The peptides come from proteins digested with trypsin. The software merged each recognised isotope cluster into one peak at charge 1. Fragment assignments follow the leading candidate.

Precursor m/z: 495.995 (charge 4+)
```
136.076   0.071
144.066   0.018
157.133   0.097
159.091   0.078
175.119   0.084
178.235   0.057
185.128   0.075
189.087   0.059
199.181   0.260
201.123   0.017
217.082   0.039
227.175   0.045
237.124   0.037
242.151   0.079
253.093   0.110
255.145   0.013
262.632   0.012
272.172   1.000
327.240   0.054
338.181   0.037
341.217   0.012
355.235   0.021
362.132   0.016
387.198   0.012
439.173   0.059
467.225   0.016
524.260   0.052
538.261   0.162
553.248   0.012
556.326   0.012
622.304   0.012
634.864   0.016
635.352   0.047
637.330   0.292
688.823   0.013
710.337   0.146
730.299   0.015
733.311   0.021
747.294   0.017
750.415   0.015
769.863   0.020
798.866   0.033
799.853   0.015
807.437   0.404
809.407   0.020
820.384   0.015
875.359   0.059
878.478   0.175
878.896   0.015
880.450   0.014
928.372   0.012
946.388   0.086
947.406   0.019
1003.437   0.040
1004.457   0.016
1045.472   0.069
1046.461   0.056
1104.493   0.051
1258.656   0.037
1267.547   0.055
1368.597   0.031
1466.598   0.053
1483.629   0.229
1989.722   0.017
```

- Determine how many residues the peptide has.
  16 amino acid residues.

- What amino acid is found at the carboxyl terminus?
  Arginine, R.

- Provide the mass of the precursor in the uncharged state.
  Neutral mass = 4 × (m/z − 1.00728) = 1979.951 Da.

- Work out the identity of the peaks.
  175.119 -> y1 +R | 272.172 -> y2 +P | 387.198 -> y3 +D | 524.260 -> y4 +H | 262.632 -> y4²⁺ | 710.337 -> y5 +W | 809.407 -> y6 +V | 880.450 -> y7 +A | 769.863 -> y12²⁺ | 820.384 -> y13²⁺ +T | 227.175 -> b2 +LI | 255.145 -> y2-NH3 | 199.181 -> a2 | 439.173 -> internal-WHD | 136.076 -> imm(Y) | 159.091 -> imm(W)

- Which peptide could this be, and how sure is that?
  LIDTYTHEQAVWHDPR - 99%

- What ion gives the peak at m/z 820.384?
  It is y13²⁺ at m/z 820.384: the last 13 residues (TYTHEQAVWHDPR), charge 2+.

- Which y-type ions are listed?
  y1, y2, y3, y4, y5, y6, y7, y12 and y13.

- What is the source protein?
  Lysosomal-trafficking regulator isoform X1 (LOC118265154, A0A9R0EAQ0, Spodoptera frugiperda), residues 2679 to 2694; the same sequence is also encoded elsewhere (other genes: 2).